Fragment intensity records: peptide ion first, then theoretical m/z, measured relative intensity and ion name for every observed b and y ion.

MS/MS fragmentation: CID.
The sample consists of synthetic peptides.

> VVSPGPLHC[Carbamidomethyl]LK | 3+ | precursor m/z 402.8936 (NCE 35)
147.113 <6> y1; 199.144 <198> b2; 260.197 <8> y2; 279.147 <4> y4^2;
286.176 <39> b3; 335.689 <2> y5^2; 383.229 <6> b4; 384.215 <14> y6^2;
394.227 <26> b8^2; 412.726 <51> y7^2; 420.228 <5> y3; 440.250 <5> b5;
461.252 <124> y8^2; 474.242 <54> b9^2; 504.768 <1000> y9^2; 530.784 <7> b10^2;
537.303 <5> b6; 554.303 <96> y10^2; 557.286 <6> y4; 650.387 <1> b7;
670.370 <1> y5; 767.423 <3> y6; 824.445 <2> y7; 921.497 <1> y8

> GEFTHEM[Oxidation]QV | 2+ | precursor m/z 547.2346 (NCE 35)
187.071 <36> b2; 246.145 <69> y2; 286.627 <1> b5^2; 330.145 <2> y5^2;
334.140 <20> b3; 351.148 <1> b6^2; 393.180 <29> y3; 424.666 <49> b7^2;
435.187 <18> b4; 454.203 <148> y7^2; 488.695 <1000> b8^2; 522.223 <22> y4;
572.246 <37> b5; 659.282 <30> y5; 701.289 <35> b6; 760.329 <42> y6;
848.324 <248> b7; 907.398 <63> y7; 976.383 <70> b8

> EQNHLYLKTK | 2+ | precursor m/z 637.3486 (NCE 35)
248.160 <225> y2; 258.108 <122> b2; 311.651 <57> b5^2; 372.151 <97> b3;
376.255 <231> y3; 383.247 <110> y6^2; 489.340 <263> y4; 508.798 <558> y8^2;
509.210 <558> b4; 564.296 <749> b9^2; 622.294 <1000> b5; 652.403 <305> y5;
765.487 <302> y6; 785.358 <490> b6; 898.442 <360> b7; 902.546 <249> y7;
1016.589 <194> y8; 1026.537 <278> b8; 1127.584 <327> b9; 1144.647 <89> y9

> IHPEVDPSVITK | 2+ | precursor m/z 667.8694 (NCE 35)
248.160 <4> y2; 251.150 <320> b2; 346.174 <2> b6^2; 348.203 <2> b3;
361.245 <21> y3; 438.217 <5> b8^2; 460.313 <1> y4; 477.246 <4> b4;
487.751 <4> b9^2; 494.271 <1> y9^2; 542.798 <58> y10^2; 544.293 <6> b10^2;
547.345 <189> y5; 576.314 <15> b5; 611.327 <125> y11^2; 644.398 <479> y6;
691.341 <313> b6; 759.425 <14> y7; 788.394 <2> b7; 858.493 <15> y8;
875.426 <5> b8; 974.494 <17> b9; 987.536 <10> y9; 1084.589 <1000> y10;
1087.578 <12> b10; 1188.626 <4> b11; 1221.647 <2> y11

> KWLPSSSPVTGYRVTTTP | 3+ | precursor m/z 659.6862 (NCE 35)
217.118 <15> y2; 263.163 <1> b4^2; 315.182 <2> b2; 318.166 <8> y3;
350.195 <1> b6^2; 419.214 <7> y4; 419.227 <7> y7^2; 428.266 <10> b3;
442.237 <3> b8^2; 447.738 <2> y8^2; 491.771 <12> b9^2; 498.261 <10> y9^2;
518.282 <8> y5; 525.318 <3> b4; 542.295 <18> b10^2; 570.806 <15> b11^2;
596.322 <12> y11^2; 612.350 <11> b5; 652.338 <1> b12^2; 674.383 <7> y6;
683.354 <2> y13^2; 699.382 <3> b6; 730.388 <39> b13^2; 775.396 <12> y15^2;
779.922 <56> b14^2; 786.414 <13> b7; 830.446 <140> b15^2; 837.446 <13> y7;
880.970 <235> b16^2; 883.467 <5> b8; 894.468 <20> y8; 924.978 <8> y17^2;
931.494 <1000> b17^2; 982.536 <9> b9; 995.516 <9> y9; 1083.583 <2> b10;
1094.584 <1> y10; 1140.605 <1> b11; 1191.637 <1> y11; 1303.668 <1> b12;
1365.701 <1> y13; 1549.786 <1> y15

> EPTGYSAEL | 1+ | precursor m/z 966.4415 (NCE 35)
328.150 <7> b3; 332.182 <7> y3; 385.172 <10> b4; 419.214 <104> y4;
548.235 <196> b5; 582.277 <47> y5; 635.267 <100> b6; 639.298 <100> y6;
706.304 <405> b7; 740.346 <182> y7; 835.347 <1000> b8; 837.399 <36> y8

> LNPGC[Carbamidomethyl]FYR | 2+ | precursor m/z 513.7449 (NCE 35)
175.119 <5> y1; 228.134 <273> b2; 323.144 <2> y4^2; 325.187 <3> b3;
338.182 <10> y2; 382.208 <7> b4; 400.181 <1000> y6^2; 457.203 <40> y7^2;
485.251 <24> y3; 542.239 <5> b5; 645.281 <18> y4; 689.308 <4> b6;
702.303 <21> y5; 799.356 <939> y6; 852.371 <5> b7; 913.398 <5> y7

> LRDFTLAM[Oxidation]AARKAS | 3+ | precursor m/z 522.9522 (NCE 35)
153.095 <1> y3^2; 177.087 <66> y2; 193.113 <5> b3^2; 231.145 <15> y4^2;
266.648 <35> b4^2; 266.664 <35> y5^2; 270.192 <78> b2; 302.182 <127> y6^2;
305.182 <63> y3; 373.713 <97> b6^2; 375.700 <251> y7^2; 385.219 <105> b3;
409.232 <191> b7^2; 411.219 <425> y8^2; 461.283 <287> y4; 467.761 <89> y9^2;
482.750 <803> b8^2; 518.268 <2> b9^2; 518.284 <2> y10^2; 532.288 <510> b4;
532.320 <510> y5; 591.819 <82> y11^2; 603.357 <1000> y6; 631.837 <196> b11^2;
633.336 <579> b5; 649.332 <331> y12^2; 695.885 <687> b12^2; 727.383 <19> y13^2;
731.403 <205> b13^2; 746.420 <970> b6; 750.393 <486> y7; 817.457 <839> b7;
821.430 <203> y8; 934.514 <13> y9; 964.492 <65> b8; 1035.529 <12> b9;
1035.562 <12> y10; 1106.566 <4> b10; 1297.657 <1> y12

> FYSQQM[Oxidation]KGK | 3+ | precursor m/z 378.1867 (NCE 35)
147.113 <45> y1; 204.134 <9> y2; 240.136 <9> y4^2; 304.165 <27> y5^2;
311.139 <145> b2; 332.229 <30> y3; 368.195 <54> y6^2; 398.171 <19> b3;
411.711 <1000> y7^2; 479.265 <23> y4; 493.242 <392> y8^2; 493.724 <225> b8^2;
526.230 <16> b4; 607.323 <14> y5; 654.288 <3> b5; 735.382 <1> y6;
801.324 <1> b6; 822.414 <1> y7